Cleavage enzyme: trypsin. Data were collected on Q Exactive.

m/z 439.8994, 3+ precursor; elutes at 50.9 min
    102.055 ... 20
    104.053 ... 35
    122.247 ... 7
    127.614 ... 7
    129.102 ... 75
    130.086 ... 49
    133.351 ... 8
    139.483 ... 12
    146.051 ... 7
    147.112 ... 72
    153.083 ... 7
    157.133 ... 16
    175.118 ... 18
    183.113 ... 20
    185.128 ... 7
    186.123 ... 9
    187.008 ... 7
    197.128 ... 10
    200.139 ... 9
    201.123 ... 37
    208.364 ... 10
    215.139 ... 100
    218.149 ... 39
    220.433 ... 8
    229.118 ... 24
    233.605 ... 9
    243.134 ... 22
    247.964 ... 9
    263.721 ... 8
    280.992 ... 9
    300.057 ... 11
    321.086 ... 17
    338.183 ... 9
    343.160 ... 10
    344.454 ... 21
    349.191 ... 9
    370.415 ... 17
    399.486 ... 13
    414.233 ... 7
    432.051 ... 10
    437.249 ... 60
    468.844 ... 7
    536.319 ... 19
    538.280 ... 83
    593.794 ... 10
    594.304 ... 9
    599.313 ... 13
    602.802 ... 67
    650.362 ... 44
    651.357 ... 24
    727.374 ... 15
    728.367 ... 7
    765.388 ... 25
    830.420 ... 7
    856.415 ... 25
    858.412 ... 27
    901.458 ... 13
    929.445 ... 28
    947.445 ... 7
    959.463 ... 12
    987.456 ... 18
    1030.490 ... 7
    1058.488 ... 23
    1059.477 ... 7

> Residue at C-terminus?
K, that is, lysine.

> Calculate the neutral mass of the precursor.
The expression (m/z − 1.00728) × 3 evaluates to 1316.676 Da.

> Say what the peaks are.
102.06 E immonium; 104.05 M immonium; 129.10 y1-H2O; 130.09 y1-NH3; 147.11 y1; 200.14 y2-H2O; 201.12 y2-NH3; 215.14 a2; 218.15 y2; 243.13 b2; 349.19 y3; 538.28 y9++; 593.79 y10-H2O++; 602.80 y10++

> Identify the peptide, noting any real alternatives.
LEALREEQMAK
Chance of being right: 0.99
Another precursor seems to contribute: LDNVVYR (2+, m/z 439.74): 175.12 y1; 229.12 b2; 338.18 y2; 343.16 b3; 437.25 y3; 536.32 y4; 650.36 y5; 765.39 y6